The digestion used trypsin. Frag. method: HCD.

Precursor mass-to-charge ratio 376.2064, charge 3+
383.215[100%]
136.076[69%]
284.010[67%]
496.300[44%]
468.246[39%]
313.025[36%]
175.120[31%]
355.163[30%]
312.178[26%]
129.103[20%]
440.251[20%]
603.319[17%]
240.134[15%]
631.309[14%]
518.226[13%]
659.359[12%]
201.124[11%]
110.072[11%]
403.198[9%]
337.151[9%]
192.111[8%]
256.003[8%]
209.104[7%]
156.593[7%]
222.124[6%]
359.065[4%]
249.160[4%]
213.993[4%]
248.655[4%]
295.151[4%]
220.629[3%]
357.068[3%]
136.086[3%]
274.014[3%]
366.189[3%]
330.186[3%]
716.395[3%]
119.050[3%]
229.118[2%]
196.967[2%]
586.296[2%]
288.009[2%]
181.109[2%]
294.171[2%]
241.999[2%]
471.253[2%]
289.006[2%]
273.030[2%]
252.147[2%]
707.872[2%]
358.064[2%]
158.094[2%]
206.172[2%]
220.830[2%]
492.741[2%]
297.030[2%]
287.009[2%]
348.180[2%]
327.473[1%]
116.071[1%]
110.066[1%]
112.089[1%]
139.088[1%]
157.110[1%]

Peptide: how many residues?
Number of residues: 9.

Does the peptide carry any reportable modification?
Yes. Modification(s): cyclisation to pyroglutamate on the N-terminus.

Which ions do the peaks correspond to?
175.120 is y1 +R | 312.178 is y2 +H | 156.593 is y2++ | 383.215 is y3 +A | 192.111 is y3++ | 496.300 is y4 +L | 248.655 is y4++ | 659.359 is y5 +Y | 330.186 is y5++ | 240.134 is b2 +[-17.0265]-QK | 355.163 is b3 +D | 468.246 is b4 +I | 631.309 is b5 +Y | 157.110 is y1-H2O | 158.094 is y1-NH3 | 295.151 is y2-NH3 | 366.189 is y3-NH3 | 222.124 is b2-H2O | 337.151 is b3-H2O | 440.251 is a4 | 603.319 is a5 | 181.109 is int. AH-CO | 201.124 is int. DI-CO | 209.104 is int. AH | 229.118 is int. DI | 110.072 is immonium H | 112.089 is immonium R-NH3 | 136.076 is immonium Y

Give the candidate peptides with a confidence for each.
#1 [-17.0265]-QKDIYLAHR, 99%

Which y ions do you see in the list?
y1, y2, y3, y4 and y5.

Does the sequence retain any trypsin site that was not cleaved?
No cut occurred after K2, so the count is 1.

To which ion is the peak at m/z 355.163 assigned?
The peak at m/z 355.163 belongs to b3, i.e. the first 3 residues (QKD), charge 1+.